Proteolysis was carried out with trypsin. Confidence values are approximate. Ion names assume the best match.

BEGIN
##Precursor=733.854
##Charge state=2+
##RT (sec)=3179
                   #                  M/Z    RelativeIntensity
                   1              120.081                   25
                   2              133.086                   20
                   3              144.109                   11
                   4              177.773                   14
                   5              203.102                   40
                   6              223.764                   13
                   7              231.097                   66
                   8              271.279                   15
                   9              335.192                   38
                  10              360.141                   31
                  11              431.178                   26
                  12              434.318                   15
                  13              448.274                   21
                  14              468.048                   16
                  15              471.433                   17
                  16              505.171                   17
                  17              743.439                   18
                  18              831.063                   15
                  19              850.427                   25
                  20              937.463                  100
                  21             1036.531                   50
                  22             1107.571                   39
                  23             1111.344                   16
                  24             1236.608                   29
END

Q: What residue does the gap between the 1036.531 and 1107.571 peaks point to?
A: Between the peaks lies a gap of 71.040, matching alanine (A), for which the residue mass is 71.037.

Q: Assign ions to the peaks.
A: 937.463 [y8], 231.097 [b2], 1036.531 [y9], 203.102 [a2], 1107.571 [y10], 335.192 [y3], 360.141 [b3], 1236.608 [y11], 431.178 [b4], 850.427 [y7], 448.274 [y4]

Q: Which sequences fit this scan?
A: TEEAVSDTWITSK
Reliability: 99%